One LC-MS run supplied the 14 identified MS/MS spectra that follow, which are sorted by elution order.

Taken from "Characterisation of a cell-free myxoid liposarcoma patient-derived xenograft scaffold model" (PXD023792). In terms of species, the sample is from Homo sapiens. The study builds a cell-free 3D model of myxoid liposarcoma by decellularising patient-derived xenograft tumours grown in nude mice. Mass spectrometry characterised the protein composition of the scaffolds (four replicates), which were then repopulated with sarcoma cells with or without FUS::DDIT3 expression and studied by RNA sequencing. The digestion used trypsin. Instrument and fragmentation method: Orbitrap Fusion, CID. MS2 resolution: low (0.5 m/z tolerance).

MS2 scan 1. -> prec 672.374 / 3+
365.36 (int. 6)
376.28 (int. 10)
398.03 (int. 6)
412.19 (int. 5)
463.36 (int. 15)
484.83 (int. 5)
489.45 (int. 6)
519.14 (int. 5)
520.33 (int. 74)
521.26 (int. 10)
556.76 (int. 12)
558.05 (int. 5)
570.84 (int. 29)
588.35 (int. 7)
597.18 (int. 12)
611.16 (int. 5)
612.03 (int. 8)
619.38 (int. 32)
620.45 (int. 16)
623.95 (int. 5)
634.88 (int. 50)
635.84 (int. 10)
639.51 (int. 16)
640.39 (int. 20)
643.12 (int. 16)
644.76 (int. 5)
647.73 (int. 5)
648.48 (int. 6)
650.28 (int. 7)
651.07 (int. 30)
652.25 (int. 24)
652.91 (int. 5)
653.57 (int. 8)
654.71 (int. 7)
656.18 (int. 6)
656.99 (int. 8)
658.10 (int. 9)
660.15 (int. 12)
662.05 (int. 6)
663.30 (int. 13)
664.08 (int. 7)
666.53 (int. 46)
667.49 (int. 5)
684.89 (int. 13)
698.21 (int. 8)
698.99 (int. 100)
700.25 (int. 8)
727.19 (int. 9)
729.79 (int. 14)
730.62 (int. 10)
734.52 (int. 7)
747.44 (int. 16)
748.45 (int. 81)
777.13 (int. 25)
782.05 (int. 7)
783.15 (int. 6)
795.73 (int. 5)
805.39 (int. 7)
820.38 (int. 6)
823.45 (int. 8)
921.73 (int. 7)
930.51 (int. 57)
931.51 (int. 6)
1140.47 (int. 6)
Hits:
#1 [TMT6plex]-K[TMT6plex]C[Methylthio]SPGYQQVGSK[TMT6plex] (prob. 0.99)
PTMs: a TMT 6/10/11-plex tag on the N-terminus, a TMT 6/10/11-plex tag on K1, methylthio (MMTS) blocking on C2 and a TMT 6/10/11-plex tag on K12
Explained intensity: 57%
Residues the ladder does not order: K1-C2, P4-G5
Peak annotations:
y1 376.28
y2 463.36
y3 520.33
y4 619.38
y5 747.44
y9^2 597.18
y10^2 640.39
b3 823.45
b5^2 489.45
b6 1140.47
b6^2 570.84
b7^2 634.88
b8^2 698.99
b9^2 748.45
b10^2 777.13
b11^2 820.38
b3-H2O 805.39
p-H2O^3 666.53
y3 iso1 521.26
y4 iso1 620.45

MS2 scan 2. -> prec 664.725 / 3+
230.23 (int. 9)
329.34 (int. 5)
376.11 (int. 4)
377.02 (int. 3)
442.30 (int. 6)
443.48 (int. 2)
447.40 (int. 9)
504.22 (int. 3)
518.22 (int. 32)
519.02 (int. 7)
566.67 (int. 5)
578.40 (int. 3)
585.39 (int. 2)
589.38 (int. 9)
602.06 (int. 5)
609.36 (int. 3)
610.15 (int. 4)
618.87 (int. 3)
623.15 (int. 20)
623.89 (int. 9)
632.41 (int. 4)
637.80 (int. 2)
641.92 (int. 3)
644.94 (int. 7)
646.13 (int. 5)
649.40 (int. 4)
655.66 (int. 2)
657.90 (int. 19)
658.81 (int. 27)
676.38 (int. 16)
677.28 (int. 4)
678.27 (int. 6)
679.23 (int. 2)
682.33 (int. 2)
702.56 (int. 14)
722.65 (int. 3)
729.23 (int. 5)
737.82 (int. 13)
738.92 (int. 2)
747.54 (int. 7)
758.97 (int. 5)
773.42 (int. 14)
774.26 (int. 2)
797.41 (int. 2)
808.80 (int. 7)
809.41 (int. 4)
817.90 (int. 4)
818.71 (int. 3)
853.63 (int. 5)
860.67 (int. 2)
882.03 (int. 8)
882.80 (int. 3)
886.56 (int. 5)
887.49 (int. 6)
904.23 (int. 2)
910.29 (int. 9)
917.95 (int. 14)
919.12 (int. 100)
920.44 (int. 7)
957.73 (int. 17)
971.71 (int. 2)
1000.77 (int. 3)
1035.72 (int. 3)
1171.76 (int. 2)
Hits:
#1 [TMT6plex]-GLC[Methylthio]EK[TMT6plex]PLASAAAK[TMT6plex] (prob. 0.99)
PTMs: a TMT 6/10/11-plex tag on the N-terminus, methylthio (MMTS) blocking on C3, a TMT 6/10/11-plex tag on K5 and a TMT 6/10/11-plex tag on K13
Explained intensity: 37%
Residues the ladder does not order: L2-C3, A12-K13
Peak annotations:
y2 447.40
y3 518.22
y4 589.38
y5 676.38
y6 747.54
y7 860.67
y8 957.73
y9^2 657.90
y10^2 722.65
y12^2 853.63
b4 678.27
b5 1035.72
b7^2 623.15
b9^2 702.56
b10^2 737.82
b11^2 773.42
y5 iso1 677.28
b4 iso1 679.23

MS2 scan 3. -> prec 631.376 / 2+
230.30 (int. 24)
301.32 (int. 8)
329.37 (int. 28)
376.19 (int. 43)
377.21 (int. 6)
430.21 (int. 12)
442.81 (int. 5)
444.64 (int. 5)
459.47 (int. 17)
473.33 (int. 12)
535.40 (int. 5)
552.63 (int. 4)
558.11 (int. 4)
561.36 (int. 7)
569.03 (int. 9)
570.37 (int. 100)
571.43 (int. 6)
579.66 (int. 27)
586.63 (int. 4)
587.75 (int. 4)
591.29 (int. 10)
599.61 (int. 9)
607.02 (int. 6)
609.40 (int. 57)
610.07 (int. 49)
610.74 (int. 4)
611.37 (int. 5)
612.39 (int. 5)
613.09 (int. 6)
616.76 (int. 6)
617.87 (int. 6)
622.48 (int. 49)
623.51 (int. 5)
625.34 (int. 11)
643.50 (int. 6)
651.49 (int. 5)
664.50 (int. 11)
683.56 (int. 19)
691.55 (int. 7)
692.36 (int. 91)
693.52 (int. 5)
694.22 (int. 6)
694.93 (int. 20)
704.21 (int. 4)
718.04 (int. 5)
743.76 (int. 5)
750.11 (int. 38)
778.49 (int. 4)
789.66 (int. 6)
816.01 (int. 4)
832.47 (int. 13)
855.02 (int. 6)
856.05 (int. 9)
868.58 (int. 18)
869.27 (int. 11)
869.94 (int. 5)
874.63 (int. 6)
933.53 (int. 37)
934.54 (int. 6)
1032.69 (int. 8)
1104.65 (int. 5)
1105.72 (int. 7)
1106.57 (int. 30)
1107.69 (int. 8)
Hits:
#1 [TMT6plex]-VTC[Methylthio]LPPK[TMT6plex] (prob. 0.99)
PTMs: a TMT 6/10/11-plex tag on the N-terminus, methylthio (MMTS) blocking on C3 and a TMT 6/10/11-plex tag on K7
Explained intensity: 48%
Residues the ladder does not order: none
Peak annotations:
y1 376.19
y2 473.33
y3 570.37
y4 683.56
y5 832.47
y6 933.53
b1 329.37
b2 430.21
b4 692.36
b3-H2O 561.36
b6-H2O 868.58
a1 301.32
p-H2O^2 622.48
y1 iso1 377.21
y3 iso1 571.43
b4 iso1 693.52
y6 iso1 934.54

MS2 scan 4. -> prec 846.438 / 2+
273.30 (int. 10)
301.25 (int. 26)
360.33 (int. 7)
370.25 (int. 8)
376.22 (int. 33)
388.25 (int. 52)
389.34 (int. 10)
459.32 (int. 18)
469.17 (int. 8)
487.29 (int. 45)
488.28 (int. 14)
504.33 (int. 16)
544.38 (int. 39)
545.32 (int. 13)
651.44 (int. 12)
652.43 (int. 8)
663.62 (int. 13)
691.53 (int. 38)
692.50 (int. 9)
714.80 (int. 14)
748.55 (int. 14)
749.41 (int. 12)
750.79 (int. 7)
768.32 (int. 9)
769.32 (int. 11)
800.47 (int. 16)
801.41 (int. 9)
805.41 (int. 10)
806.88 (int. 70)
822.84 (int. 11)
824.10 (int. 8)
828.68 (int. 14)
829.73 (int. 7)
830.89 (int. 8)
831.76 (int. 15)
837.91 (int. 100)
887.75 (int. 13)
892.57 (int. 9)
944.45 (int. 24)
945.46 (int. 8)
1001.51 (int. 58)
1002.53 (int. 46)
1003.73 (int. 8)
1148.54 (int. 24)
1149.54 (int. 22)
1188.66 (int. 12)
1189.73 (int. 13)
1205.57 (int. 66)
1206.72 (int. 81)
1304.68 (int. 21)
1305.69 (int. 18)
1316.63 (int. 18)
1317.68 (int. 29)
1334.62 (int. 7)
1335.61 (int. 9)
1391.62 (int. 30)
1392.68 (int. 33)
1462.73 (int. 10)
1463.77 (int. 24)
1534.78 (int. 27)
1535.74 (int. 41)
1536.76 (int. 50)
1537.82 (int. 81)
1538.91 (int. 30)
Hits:
#1 [TMT6plex]-ASVGFGGSC[Methylthio]FQK[TMT6plex] (prob. 0.99)
PTMs: a TMT 6/10/11-plex tag on the N-terminus, methylthio (MMTS) blocking on C9 and a TMT 6/10/11-plex tag on K12
Explained intensity: 55%
Residues the ladder does not order: none
Peak annotations:
y1 376.22
y2 504.33
y3 651.44
y4 800.47
y6 944.45
y7 1001.51
y8 1148.54
y9 1205.57
y10 1304.68
y11 1391.62
b1 301.25
b2 388.25
b3 487.29
b4 544.38
b5 691.53
b6 748.55
b7 805.41
b8 892.57
b11 1316.63
b2-H2O 370.25
a1 273.30
a2 360.33
a3 459.32
p-H2O^2 837.91
b2 iso1 389.34
b3 iso1 488.28
b4 iso1 545.32
b5 iso1 692.50
y4 iso1 801.41
y6 iso1 945.46
y7 iso1 1002.53
y8 iso1 1149.54
y10 iso1 1305.69

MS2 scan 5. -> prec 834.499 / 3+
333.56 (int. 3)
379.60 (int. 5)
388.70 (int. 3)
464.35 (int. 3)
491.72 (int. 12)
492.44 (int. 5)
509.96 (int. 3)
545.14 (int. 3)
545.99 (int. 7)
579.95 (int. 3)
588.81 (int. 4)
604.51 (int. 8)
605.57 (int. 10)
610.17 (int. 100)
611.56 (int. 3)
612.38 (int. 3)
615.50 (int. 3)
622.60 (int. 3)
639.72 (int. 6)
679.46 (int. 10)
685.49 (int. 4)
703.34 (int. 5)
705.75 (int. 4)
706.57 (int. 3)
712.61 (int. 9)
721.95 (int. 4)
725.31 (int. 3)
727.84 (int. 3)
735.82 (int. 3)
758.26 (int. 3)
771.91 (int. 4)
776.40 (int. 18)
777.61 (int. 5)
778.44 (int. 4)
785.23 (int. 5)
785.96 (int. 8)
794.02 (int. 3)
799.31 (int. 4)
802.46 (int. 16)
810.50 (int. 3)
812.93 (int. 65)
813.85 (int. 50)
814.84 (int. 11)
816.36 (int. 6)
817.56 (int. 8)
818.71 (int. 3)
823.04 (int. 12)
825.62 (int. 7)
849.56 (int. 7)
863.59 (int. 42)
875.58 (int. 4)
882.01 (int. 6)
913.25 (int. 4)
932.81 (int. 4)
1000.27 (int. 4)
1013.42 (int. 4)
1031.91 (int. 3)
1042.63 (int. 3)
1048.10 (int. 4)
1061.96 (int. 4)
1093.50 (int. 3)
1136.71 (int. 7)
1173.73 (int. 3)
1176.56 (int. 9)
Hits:
#1 [TMT6plex]-SWETK[TMT6plex]PGLLVGVPGM[Oxidation]VK[TMT6plex] (prob. 0.99)
PTMs: a TMT 6/10/11-plex tag on the N-terminus, a TMT 6/10/11-plex tag on K5, oxidation on M15 and a TMT 6/10/11-plex tag on K17
Explained intensity: 15%
Residues the ladder does not order: S1-W2, E3-V10, P13-K17
Peak annotations:
y5 776.40
y6 875.58
y15^2 1000.27
b10^2 785.96
b12^2 863.59
y4 or b8^2 679.46

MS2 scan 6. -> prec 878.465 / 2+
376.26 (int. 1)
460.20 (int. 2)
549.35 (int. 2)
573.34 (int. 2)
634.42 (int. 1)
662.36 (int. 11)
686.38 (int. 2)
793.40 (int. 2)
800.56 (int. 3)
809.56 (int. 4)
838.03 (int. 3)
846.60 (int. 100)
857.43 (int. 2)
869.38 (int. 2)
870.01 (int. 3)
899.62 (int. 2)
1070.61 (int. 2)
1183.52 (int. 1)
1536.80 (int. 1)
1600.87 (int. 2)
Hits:
#1 [TMT6plex]-TELLNVC[Methylthio]M[Oxidation]NAK[TMT6plex] (prob. 0.90)
PTMs: a TMT 6/10/11-plex tag on the N-terminus, methylthio (MMTS) blocking on C7, oxidation on M8 and a TMT 6/10/11-plex tag on K11
Explained intensity: 10%
Residues the ladder does not order: T1-E2, C7-A10
Peak annotations:
y1 376.26
b2 460.20
b3 573.34
b4 686.38
b5 800.56
b6 899.62
p-H2O^2 869.38

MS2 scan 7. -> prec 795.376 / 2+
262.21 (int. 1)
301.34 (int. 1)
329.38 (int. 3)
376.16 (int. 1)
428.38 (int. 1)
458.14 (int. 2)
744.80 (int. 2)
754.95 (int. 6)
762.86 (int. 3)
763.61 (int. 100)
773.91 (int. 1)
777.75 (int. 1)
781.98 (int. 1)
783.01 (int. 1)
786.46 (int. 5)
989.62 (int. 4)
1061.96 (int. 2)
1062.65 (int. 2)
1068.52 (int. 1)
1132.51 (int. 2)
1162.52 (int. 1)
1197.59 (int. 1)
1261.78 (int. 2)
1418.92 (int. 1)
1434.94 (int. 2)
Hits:
#1 [TMT6plex]-VVC[Methylthio]GM[Oxidation]FGFPGER (prob. 0.90)
PTMs: a TMT 6/10/11-plex tag on the N-terminus, methylthio (MMTS) blocking on C3 and oxidation on M5
Explained intensity: 74%
Residues the ladder does not order: V2-R12
Peak annotations:
y11 1261.78
b1 329.38
b5-H2O 763.61
p-H2O^2 786.46

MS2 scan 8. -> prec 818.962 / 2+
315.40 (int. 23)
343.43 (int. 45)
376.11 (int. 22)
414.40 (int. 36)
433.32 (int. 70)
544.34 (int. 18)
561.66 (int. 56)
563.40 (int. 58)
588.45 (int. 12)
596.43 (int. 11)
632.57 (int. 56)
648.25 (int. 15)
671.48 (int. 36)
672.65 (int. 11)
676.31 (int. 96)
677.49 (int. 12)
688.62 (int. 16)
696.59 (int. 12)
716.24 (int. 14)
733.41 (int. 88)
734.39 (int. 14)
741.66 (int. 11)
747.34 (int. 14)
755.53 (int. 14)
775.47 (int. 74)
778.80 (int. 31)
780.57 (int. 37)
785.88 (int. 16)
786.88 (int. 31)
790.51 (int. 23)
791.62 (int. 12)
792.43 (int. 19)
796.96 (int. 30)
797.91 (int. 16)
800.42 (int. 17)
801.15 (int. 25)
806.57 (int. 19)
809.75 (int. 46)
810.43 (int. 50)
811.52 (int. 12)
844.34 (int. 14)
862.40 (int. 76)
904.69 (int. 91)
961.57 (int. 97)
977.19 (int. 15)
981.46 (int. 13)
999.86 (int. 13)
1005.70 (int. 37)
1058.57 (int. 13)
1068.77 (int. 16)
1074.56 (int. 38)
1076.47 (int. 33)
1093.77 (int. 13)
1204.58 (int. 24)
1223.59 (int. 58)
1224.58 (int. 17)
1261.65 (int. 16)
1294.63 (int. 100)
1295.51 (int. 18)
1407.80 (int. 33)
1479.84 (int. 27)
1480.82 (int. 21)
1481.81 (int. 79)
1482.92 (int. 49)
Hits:
#1 [TMT6plex]-LAC[Methylthio]IVETAQGK[TMT6plex] (prob. 0.99)
PTMs: a TMT 6/10/11-plex tag on the N-terminus, methylthio (MMTS) blocking on C3 and a TMT 6/10/11-plex tag on K11
Explained intensity: 63%
Residues the ladder does not order: none
Peak annotations:
y1 376.11
y2 433.32
y3 561.66
y4 632.57
y5 733.41
y6 862.40
y7 961.57
y8 1074.56
y9 1223.59
y10 1294.63
b1 343.43
b2 414.40
b3 563.40
b4 676.31
b5 775.47
b6 904.69
b7 1005.70
b8 1076.47
b9 1204.58
b10 1261.65
y3-NH3 544.34
b8-H2O 1058.57
a1 315.40
a4 or y10^2 648.25
p-H2O^2 809.75
b4 iso1 677.49
y5 iso1 734.39
y9 iso1 1224.58
y10 iso1 1295.51

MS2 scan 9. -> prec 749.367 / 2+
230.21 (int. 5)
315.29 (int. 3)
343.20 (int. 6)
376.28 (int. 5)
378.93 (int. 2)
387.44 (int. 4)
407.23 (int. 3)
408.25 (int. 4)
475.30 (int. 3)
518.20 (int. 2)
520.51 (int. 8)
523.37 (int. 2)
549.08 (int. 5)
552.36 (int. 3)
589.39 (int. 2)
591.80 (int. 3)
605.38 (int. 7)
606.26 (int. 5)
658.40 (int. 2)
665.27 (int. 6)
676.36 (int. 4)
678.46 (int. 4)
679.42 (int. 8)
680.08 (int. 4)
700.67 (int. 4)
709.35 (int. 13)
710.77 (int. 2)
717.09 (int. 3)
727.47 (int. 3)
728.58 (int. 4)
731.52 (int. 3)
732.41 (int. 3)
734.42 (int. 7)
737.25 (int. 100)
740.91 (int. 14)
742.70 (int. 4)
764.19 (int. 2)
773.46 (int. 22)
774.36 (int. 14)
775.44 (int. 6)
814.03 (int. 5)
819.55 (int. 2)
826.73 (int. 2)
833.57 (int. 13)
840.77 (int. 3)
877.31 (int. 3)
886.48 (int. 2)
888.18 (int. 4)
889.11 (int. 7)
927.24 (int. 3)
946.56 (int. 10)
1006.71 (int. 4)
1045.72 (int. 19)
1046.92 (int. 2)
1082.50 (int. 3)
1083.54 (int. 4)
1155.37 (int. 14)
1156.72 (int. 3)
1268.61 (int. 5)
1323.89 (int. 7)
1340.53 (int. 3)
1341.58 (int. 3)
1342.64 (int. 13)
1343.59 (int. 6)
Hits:
#1 [TMT6plex]-IC[Methylthio]NQVLVC[Methylthio]ER (prob. 0.99)
PTMs: a TMT 6/10/11-plex tag on the N-terminus, methylthio (MMTS) blocking on C2 and methylthio (MMTS) blocking on C8
Explained intensity: 19%
Residues the ladder does not order: C2-Q4, C8-R10
Peak annotations:
y4 552.36
y5 665.27
y9 1155.37
b1 343.20
b4 734.42
b5 833.57
b6 946.56
b7 1045.72
b3-NH3 589.39
a1 315.29

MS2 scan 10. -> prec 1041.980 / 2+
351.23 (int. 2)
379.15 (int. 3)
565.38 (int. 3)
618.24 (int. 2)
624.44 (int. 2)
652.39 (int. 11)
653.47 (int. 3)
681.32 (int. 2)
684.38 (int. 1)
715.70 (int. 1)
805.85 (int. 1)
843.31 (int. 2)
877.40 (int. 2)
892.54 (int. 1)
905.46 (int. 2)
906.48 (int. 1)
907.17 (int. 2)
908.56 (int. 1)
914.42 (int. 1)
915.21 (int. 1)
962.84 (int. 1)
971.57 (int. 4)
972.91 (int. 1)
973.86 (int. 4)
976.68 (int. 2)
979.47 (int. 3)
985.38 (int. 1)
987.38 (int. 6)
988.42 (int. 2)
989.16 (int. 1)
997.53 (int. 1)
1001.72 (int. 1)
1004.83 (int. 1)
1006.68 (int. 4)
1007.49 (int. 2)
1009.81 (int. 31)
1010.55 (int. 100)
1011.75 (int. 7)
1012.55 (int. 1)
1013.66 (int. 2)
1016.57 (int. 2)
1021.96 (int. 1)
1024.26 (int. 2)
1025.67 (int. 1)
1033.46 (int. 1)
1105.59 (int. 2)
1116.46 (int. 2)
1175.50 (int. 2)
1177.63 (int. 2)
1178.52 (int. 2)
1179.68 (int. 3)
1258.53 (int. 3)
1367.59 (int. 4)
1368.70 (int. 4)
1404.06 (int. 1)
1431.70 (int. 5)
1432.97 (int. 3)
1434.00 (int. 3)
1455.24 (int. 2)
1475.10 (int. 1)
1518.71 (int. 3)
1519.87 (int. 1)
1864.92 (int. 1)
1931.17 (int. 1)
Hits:
#1 [TMT6plex]-C[Methylthio]WSPGVTVAPEM[Oxidation]C[Methylthio]PIR (prob. 0.90)
PTMs: a TMT 6/10/11-plex tag on the N-terminus, methylthio (MMTS) blocking on C1, oxidation on M12 and methylthio (MMTS) blocking on C13
Explained intensity: 16%
Residues the ladder does not order: P4-V6, A9-E11, M12-R16
Peak annotations:
y5 681.32
y13 1431.70
y14 1518.71
b1 379.15
b2 565.38
b3 652.39
b6 905.46
b7 1006.68
b8 1105.59
a6 877.40
b3 iso1 653.47
b6 iso1 906.48
b7 iso1 1007.49
y14 iso1 1519.87

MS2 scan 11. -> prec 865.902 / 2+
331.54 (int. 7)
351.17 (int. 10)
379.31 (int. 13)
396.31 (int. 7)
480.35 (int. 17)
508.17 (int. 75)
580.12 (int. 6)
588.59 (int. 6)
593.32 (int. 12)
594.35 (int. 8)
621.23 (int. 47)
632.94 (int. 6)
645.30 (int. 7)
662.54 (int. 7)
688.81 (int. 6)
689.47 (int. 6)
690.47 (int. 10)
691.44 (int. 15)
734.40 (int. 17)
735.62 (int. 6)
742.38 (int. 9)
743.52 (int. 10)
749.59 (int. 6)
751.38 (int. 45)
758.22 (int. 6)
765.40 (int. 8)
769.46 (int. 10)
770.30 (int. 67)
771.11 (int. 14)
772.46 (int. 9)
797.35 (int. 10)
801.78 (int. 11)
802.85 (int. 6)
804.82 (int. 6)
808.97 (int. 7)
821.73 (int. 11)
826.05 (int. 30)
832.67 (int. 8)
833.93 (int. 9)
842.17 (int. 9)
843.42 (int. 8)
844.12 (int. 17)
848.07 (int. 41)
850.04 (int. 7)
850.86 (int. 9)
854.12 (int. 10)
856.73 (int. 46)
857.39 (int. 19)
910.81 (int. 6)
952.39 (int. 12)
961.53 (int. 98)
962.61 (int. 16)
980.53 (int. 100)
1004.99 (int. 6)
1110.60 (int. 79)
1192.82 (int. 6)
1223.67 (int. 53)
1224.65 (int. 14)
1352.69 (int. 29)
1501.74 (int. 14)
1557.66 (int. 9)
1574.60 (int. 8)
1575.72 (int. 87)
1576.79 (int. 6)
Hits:
#1 [TMT6plex]-C[Methylthio]ELC[Methylthio]PLPGTSAYR (prob. 0.90)
PTMs: a TMT 6/10/11-plex tag on the N-terminus, methylthio (MMTS) blocking on C1 and methylthio (MMTS) blocking on C4
Explained intensity: 60%
Residues the ladder does not order: P5-L6, P7-R13
Peak annotations:
y7 751.38
y9 961.53
y10 1110.60
y11 1223.67
y12 1352.69
b1 379.31
b2 508.17
b3 621.23
b4 770.30
b6 980.53
y7-NH3 734.40
a1 351.17
a2 480.35
a3 593.32
a4 742.38
p-H2O^2 856.73
b4 iso1 771.11
y9 iso1 962.61
y11 iso1 1224.65

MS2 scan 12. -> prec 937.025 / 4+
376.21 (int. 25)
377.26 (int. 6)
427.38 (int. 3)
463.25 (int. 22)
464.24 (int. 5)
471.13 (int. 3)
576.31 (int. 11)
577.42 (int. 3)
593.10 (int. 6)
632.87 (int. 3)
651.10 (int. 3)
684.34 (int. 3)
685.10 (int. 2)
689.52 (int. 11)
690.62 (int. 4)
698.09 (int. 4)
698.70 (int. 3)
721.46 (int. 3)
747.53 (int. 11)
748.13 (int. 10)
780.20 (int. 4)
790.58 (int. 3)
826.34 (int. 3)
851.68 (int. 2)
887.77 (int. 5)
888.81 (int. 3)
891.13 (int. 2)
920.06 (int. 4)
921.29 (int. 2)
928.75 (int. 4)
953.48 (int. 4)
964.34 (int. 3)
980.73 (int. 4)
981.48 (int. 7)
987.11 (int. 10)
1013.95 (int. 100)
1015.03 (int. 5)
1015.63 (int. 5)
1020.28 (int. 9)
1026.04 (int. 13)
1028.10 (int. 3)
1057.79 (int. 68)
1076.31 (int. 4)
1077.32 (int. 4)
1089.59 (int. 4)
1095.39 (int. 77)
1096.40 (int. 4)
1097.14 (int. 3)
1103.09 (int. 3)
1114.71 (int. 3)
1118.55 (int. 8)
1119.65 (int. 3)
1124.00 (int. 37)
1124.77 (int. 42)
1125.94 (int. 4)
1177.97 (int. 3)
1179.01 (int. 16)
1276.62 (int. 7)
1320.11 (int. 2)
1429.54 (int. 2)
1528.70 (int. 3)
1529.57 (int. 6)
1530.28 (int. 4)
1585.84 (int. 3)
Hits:
#1 [TMT6plex]-AGQRPSLSGTPLVSANQGVTGM[Oxidation]PVSAFTVILSK[TMT6plex] (prob. 0.90)
PTMs: a TMT 6/10/11-plex tag on the N-terminus, oxidation on M22 and a TMT 6/10/11-plex tag on K33
Explained intensity: 26%
Residues the ladder does not order: A1-V13, S14-V19, G21-M22, P23-V29
Peak annotations:
y1 376.21
y2 463.25
y3 576.31
y4 689.52
b13^2 747.53
b19^2 1026.04
b20^2 1076.31
b22^2 1177.97
b29^2 1528.70
y8-H2O 1089.59
b5-H2O 721.46
y31-H2O^3 or b32^3 1124.00
y1 iso1 377.26
y2 iso1 464.24
y3 iso1 577.42
y4 iso1 690.62

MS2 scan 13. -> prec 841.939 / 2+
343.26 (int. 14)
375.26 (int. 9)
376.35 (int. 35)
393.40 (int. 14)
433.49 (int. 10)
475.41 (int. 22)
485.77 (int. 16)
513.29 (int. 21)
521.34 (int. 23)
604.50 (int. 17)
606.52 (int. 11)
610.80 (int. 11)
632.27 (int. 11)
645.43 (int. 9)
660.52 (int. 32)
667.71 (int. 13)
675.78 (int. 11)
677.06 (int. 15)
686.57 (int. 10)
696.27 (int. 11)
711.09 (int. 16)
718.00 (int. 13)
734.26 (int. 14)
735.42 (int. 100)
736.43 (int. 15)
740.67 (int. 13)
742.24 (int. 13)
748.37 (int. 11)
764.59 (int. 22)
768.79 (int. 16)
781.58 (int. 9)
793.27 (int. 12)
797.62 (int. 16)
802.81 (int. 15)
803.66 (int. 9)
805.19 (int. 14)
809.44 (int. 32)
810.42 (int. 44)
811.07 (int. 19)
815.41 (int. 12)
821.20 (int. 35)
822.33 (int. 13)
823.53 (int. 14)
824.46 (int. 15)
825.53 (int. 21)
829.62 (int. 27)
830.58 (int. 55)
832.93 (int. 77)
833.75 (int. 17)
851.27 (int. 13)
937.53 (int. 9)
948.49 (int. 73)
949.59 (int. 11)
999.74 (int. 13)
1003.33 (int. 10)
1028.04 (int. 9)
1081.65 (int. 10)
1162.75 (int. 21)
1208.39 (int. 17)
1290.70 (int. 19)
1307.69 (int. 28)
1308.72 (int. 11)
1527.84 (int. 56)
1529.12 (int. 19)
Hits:
#1 [TMT6plex]-YQYC[Methylthio]DFLVK[TMT6plex] (prob. 0.99)
PTMs: a TMT 6/10/11-plex tag on the N-terminus, methylthio (MMTS) blocking on C4 and a TMT 6/10/11-plex tag on K9
Explained intensity: 35%
Residues the ladder does not order: Y3-D5, F6-L7
Peak annotations:
y1 376.35
y2 475.41
y4 735.42
y7 1162.75
y8 1290.70
b1 393.40
b2 521.34
b5 948.49
b8 1307.69
b4-H2O 815.41
p-H2O^2 832.93
y4 iso1 736.43
b5 iso1 949.59
b8 iso1 1308.72

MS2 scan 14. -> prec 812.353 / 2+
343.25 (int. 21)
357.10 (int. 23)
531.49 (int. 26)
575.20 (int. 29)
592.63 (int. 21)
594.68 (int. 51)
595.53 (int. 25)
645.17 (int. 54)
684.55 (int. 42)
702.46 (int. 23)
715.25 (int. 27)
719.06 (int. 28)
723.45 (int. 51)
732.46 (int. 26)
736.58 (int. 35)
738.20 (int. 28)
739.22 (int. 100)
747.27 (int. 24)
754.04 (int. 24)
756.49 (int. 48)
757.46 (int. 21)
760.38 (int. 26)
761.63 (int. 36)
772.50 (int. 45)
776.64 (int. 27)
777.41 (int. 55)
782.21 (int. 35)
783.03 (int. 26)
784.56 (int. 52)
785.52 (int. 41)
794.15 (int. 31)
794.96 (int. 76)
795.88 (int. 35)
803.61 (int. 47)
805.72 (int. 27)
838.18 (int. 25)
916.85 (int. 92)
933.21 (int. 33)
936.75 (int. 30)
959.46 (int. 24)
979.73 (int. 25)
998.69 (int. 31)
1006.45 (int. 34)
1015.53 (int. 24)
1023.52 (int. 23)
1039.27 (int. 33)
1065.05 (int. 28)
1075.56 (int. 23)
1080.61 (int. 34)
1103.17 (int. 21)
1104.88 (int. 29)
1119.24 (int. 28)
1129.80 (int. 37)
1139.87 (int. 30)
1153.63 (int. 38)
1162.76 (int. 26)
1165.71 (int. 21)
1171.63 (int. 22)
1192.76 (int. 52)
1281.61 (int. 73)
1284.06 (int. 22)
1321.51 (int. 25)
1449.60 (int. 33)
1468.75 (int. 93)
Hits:
#1 [TMT6plex]-IQC[Methylthio]FC[Methylthio]FEEQR (prob. 0.90)
PTMs: a TMT 6/10/11-plex tag on the N-terminus, methylthio (MMTS) blocking on C3 and methylthio (MMTS) blocking on C5
Explained intensity: 13%
Residues the ladder does not order: C3-E7
Peak annotations:
y8 1153.63
y9 1281.61
b1 343.25
b7 1192.76
b8 1321.51
b9 1449.60
a3 592.63
p-H2O^2 803.61